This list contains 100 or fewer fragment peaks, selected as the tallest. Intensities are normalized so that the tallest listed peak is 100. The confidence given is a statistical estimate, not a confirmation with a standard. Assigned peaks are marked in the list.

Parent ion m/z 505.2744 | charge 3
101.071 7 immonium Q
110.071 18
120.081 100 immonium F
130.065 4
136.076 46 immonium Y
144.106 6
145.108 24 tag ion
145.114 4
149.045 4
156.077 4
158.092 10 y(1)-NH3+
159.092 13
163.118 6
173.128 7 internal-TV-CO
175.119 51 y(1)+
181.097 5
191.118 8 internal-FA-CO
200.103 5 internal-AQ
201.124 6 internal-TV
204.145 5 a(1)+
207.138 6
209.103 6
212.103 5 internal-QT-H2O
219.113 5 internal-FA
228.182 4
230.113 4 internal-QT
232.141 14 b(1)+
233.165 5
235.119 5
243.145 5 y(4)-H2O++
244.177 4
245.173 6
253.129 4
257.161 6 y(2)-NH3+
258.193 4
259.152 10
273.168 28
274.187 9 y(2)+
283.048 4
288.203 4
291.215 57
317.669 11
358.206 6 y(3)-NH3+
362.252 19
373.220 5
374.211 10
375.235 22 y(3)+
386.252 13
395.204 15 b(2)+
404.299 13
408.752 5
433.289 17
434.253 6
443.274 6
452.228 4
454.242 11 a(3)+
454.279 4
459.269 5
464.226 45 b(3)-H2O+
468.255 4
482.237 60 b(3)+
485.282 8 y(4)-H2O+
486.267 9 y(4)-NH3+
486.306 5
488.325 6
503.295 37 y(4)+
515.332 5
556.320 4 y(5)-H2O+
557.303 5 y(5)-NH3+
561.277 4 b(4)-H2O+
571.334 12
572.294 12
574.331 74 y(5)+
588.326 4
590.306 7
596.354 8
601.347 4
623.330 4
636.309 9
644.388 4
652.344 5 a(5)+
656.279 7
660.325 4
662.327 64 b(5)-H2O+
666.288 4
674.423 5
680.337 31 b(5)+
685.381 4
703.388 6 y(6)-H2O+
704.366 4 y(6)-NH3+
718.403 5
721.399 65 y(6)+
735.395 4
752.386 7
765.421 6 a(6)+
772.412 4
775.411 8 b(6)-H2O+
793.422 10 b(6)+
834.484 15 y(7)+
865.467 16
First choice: (itraq4)-SYSPTLFAQTVR
ID confidence: 0.99
Molecular formula: C66[13C]3H108N17[15N]O20; Calculated mass: 1512.8058 Da; Error: -2.9 ppm; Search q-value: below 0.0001; Protein match: Ubiquitin conjugation factor E4 A (Ube4a, E9Q735); Order taken from the database: P4-T5

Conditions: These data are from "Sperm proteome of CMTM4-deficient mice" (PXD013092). The origin of the sample is Mus musculus. Conditions of this sample: material: sperm; itraq mix: Cmtm4 knockout and wild type. Digestion was done with trypsin. The mass spectrometer was Q Exactive.